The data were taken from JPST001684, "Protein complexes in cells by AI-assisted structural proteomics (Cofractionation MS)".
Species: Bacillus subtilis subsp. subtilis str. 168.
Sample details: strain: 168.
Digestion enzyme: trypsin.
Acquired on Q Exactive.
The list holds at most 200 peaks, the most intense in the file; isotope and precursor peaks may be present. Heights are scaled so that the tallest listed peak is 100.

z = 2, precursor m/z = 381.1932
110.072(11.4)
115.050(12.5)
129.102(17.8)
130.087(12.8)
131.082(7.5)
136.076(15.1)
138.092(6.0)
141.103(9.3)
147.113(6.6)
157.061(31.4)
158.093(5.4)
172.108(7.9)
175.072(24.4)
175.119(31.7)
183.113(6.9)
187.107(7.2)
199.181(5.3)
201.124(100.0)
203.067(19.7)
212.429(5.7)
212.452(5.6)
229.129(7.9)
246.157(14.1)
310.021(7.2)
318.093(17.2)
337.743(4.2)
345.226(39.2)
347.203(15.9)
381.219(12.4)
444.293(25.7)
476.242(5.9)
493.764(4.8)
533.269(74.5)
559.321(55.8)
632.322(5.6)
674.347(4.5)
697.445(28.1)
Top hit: SDDVVGR(+14.02)
Probability: 0.70
Alternatives: another sequence or form [0.30]
Peak assignments: 559.321 is y5; 345.226 is y3; 444.293 is y4; 175.072 is a2; 203.067 is b2; 318.093 is b3; 246.157 is y2; 172.108 is y1-NH3; 229.129 is y2-NH3; 674.347 is y6